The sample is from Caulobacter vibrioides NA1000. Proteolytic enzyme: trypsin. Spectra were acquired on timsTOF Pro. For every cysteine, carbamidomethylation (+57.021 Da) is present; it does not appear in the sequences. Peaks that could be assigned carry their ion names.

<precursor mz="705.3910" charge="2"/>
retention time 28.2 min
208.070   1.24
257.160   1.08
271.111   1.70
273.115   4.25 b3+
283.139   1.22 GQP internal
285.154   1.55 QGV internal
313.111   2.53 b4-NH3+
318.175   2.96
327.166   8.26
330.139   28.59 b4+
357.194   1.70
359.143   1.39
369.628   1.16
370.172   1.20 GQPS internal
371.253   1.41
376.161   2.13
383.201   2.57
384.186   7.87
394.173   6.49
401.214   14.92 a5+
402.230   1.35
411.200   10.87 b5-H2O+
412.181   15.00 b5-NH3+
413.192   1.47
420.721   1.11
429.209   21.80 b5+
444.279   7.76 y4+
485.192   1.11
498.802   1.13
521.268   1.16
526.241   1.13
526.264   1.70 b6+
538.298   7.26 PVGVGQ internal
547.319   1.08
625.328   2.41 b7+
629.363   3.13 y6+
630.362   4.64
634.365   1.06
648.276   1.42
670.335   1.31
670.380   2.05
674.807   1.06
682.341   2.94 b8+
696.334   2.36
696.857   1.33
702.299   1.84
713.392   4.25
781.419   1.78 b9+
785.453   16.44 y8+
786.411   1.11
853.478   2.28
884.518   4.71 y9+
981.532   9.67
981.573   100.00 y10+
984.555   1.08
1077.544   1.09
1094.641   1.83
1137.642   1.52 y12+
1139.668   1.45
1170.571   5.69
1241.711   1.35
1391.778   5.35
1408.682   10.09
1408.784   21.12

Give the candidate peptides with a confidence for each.
SGQGVPVGVGQPSLK
Estimated probability: 99%

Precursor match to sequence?
The computed m/z is 705.3910; the error is therefore 0.0 ppm.

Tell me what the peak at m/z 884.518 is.
Ion: y9+. m/z: 884.518. Corresponds to the last 9 residues (VGVGQPSLK), charge 1+.